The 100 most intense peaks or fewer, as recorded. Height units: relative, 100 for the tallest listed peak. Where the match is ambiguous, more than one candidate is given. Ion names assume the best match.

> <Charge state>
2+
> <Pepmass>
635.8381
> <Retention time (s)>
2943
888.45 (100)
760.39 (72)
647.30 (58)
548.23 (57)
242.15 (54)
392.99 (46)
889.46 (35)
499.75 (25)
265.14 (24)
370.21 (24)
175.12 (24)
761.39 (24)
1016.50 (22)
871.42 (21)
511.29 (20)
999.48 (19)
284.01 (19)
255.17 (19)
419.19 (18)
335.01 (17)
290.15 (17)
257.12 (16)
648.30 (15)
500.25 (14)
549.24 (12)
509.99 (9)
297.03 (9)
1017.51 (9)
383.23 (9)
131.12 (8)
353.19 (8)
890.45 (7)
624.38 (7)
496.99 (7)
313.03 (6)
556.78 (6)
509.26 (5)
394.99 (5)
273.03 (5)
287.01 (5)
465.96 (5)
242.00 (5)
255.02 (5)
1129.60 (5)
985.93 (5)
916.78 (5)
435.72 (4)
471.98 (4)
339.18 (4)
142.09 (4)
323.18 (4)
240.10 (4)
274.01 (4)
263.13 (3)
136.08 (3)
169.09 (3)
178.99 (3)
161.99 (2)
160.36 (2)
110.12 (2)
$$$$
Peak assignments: b_1+ = 142.09, y_1+ = 175.12, int. LQ = 242.15, b_2+ = 255.17, int. QQ = 257.12, y_2+ = 290.15, int. LQQ = 370.21, b_3+ = 383.23, y_3+ = 419.19, y_7-H2O++ = 435.72, y_8-H2O++ = 499.75, y_8-H2O++ iso1 = 500.25, b_4+ = 511.29, y_4+ = 548.23, y_4+ iso1 = 549.24, y_9-NH3++ = 556.78, b_5+ = 624.38, y_5+ = 647.30, y_5+ iso1 = 648.30, y_6+ = 760.39, y_6+ iso1 = 761.39, y_7-NH3+ = 871.42, y_7+ = 888.45, y_7+ iso1 = 889.46, y_8-NH3+ = 999.48, y_8+ = 1016.50, y_8+ iso1 = 1017.51
Interpretation: [Acetyl]-VLQQLVEEDR
How sure: confident
Modifications: acetylation on the N-terminus; Elemental formula: C54H91N15O20; Calculated monoisotopic mass: 1269.6565 Da; Species: Homo sapiens; Neutral mass: 1269.662 Da; Stretches of unproven order: none

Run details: Source species: Homo sapiens. Enzyme: trypsin. Note that fragmentation was by HCD.